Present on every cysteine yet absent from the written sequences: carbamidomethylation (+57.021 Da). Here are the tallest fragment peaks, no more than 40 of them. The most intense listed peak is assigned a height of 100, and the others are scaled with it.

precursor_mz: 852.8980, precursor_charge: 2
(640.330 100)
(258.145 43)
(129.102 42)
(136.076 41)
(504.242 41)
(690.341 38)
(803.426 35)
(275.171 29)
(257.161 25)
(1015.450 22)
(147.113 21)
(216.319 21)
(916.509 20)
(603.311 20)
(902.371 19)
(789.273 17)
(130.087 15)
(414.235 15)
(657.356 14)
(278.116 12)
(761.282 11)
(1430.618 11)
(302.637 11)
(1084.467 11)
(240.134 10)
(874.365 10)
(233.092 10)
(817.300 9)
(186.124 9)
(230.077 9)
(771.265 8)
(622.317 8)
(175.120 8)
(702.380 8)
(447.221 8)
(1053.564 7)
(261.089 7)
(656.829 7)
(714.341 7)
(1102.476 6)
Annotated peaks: y_1 147.113, y_2 275.171, y_4 447.221, y_5 504.242, y_6 603.311, y_7 690.341, y_8 803.426, y_9 916.509, y_10 1053.564, y_13^2 656.829, y_14^2 714.341, b_2 278.116, b_7 789.273, b_8 902.371, b_9 1015.450, b_10 1102.476, b_14 1430.618, y_1-H2O 129.102, y_1-NH3 130.087, y_2-H2O 257.161, y_2-NH3 258.145, b_2-NH3 261.089, b_7-H2O 771.265, b_10-H2O 1084.467, a_7 761.282, a_8 874.365, ND internal 230.077, immonium Y 136.076
Sequence: YNDDGSHLLSVGGDQK
Estimated probability: 0.99
PTMs: none | Calculated mass: 1703.7751 Da | Precursor mass error: +3.7 ppm | Share of listed intensity explained: 71% | Bonds covered: 11 of 15 | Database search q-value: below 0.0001 | Protein match: WD repeat containing protein 61 (EmuJ_000121900, A0A087VYM8) | Taxon: Echinococcus multilocularis

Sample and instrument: Biological source: Echinococcus multilocularis. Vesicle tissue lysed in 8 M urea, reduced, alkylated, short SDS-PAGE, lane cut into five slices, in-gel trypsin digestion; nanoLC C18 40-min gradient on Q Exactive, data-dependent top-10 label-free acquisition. Experimental condition: material: metacestode vesicle tissue; method: nanoLC C18, Q Exactive, data-dependent label-free. Peptides were generated by digestion with trypsin. MS/MS fragmentation: HCD.